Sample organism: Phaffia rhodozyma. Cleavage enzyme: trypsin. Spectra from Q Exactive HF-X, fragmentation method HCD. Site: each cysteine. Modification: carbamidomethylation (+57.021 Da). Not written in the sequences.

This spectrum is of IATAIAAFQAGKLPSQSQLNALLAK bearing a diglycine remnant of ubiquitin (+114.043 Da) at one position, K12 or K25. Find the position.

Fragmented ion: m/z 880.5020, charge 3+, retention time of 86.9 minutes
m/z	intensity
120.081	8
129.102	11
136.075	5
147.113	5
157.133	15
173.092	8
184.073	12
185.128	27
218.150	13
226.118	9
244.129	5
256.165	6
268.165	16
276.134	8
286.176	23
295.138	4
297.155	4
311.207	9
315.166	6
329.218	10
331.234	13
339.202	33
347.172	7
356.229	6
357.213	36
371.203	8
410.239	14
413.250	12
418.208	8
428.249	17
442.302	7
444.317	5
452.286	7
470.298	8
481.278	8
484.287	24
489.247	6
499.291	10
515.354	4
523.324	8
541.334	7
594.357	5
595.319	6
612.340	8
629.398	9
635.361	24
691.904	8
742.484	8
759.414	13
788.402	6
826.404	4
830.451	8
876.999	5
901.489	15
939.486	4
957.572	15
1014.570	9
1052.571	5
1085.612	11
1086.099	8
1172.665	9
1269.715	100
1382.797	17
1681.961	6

The ions y12^2 at 635.361, y12 at 1269.715 and y13 at 1382.797 fit K12 and not K25. K12 is the site: IATAIAAFQAGK[+114.0429]LPSQSQLNALLAK.

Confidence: 99%
Peak annotations: immonium F (120.081), y1-H2O (129.102), y1 (147.113), a2 (157.133), internal AT (173.092), b2 (185.128), y2 (218.150), internal ATA-H2O (226.118), internal ATA (244.129), internal AIA (256.165), b3-H2O (268.165), internal FQ (276.134), b3 (286.176), a4 (329.218), y3 (331.234), b4-H2O (339.202), internal AFQ (347.172), internal K[+114.0429]L (356.229), b4 (357.213), internal AGK[+114.0429] (371.203), internal GK[+114.0429]L (413.250), internal AAFQ (418.208), a5 (442.302), y4 (444.317), b5-H2O (452.286), b5 (470.298), internal AGK[+114.0429]L (484.287), y5 (515.354), b6-H2O (523.324), b6 (541.334), b7-H2O (594.357), y6 (629.398), y12^2 (635.361), y13^2 (691.904), y7 (742.484), y16^2 (876.999), y9 (957.572), y18^2 (1014.570), y11 (1172.665), y12 (1269.715), y13 (1382.797), y15 (1681.961)